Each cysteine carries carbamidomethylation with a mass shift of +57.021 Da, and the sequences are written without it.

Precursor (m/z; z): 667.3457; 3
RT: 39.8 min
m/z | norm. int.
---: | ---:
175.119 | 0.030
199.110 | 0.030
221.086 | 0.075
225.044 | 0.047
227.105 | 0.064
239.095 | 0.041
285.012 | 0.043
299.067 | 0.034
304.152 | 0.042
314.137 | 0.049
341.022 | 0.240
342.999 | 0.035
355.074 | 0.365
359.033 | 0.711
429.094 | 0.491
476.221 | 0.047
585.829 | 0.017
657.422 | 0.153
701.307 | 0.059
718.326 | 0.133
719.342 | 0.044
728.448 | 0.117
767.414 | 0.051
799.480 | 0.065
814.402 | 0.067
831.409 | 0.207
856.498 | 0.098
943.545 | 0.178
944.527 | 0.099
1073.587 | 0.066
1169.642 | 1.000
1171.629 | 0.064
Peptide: M[Oxidation]LSGANQLPESGAAGNVVIR
Match confidence: fairly high, 90%
Elemental formula: C83H142N26O29S | Matched intensity: 46% | Cleavages seen: 9 of 19 | Measured neutral mass: 1999.015 Da
Fragment matches: 175.119 y(1), 314.137 int. PES, 476.221 b(5), 657.422 y(6), 701.307 b(7)-NH3, 718.326 b(7), 728.448 y(7), 767.414 b(8)-CH4SO, 799.480 y(8), 831.409 b(8), 856.498 y(9), 943.545 y(10), 1169.642 y(12)

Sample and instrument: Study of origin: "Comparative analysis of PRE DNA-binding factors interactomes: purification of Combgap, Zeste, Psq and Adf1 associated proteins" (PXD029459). Derived from Drosophila melanogaster. Affinity purification coupled to mass spectrometry was used to identify proteins associated with four Polycomb Response Element DNA-binding factors (Combgap, Psq, Zeste and Adf1) in Drosophila. Nuclear extracts from S2 cells were immunoprecipitated with polyclonal antibodies against each factor or with non-immune rabbit IgG as a control, each in triplicate. Recorded for this sample: strain: S2 cells; material: nuclear extract; extract: immunoprecipitation eluate. Proteolysis was carried out with trypsin. The instrument in this experiment was Orbitrap Fusion Lumos.